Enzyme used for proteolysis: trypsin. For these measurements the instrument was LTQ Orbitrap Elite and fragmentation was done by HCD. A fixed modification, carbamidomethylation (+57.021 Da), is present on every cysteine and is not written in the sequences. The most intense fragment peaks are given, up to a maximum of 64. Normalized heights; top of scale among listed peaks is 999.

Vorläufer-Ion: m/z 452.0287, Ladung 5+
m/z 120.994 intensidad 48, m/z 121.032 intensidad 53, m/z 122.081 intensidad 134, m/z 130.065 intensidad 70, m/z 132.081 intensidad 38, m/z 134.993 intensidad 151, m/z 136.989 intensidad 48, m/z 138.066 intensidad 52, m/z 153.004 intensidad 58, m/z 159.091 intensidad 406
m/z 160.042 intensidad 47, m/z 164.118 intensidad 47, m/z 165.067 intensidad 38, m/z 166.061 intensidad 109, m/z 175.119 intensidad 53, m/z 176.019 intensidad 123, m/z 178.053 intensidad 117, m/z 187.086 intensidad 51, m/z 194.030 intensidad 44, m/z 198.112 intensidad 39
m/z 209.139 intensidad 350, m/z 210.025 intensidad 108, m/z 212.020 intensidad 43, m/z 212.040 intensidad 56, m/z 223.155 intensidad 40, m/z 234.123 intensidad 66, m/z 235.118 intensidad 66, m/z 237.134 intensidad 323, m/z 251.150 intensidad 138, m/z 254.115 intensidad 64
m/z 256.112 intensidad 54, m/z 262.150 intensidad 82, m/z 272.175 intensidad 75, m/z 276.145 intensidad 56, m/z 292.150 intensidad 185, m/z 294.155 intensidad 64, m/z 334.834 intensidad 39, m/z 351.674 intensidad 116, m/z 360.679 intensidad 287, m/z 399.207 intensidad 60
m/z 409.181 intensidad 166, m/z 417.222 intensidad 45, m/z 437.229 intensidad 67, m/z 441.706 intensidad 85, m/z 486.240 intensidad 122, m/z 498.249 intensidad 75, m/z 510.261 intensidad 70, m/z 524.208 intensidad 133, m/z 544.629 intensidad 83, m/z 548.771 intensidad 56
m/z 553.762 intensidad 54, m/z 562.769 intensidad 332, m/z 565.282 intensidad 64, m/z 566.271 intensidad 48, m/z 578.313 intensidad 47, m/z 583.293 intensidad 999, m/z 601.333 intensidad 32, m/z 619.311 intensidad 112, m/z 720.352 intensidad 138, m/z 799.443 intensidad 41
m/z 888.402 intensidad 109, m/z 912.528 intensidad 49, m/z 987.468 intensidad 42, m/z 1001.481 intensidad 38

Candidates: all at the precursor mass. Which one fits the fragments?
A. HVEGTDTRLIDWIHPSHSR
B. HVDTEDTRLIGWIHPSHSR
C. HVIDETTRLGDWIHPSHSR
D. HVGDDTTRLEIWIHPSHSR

Answer: D, HVGDDTTRLEIWIHPSHSR.

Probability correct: 0.99
Peaks accounted for: Imm-W (159.091), y1 (175.119), a2 (209.139), IH-CO internal (223.155), HP internal (235.118), b2 (237.134), IH internal (251.150), y2 (262.150), b3-H2O (276.145), y5^2+ (292.150), b3 (294.155), y6-H2O^2+ (351.674), y6^2+ (360.679), y3 (399.207), b4 (409.181), y7^2+ (417.222), WIH internal (437.229), b8^2+ (441.706), y4 (486.240), b9^2+ (498.249), y8^2+ (510.261), b5 (524.208), y13^3+ (544.629), b10-H2O^2+ (553.762), b10^2+ (562.769), y5-H2O (565.282), y5-NH3 (566.271), y14^3+ (578.313), y5 (583.293), b11^2+ (619.311), y6 (720.352)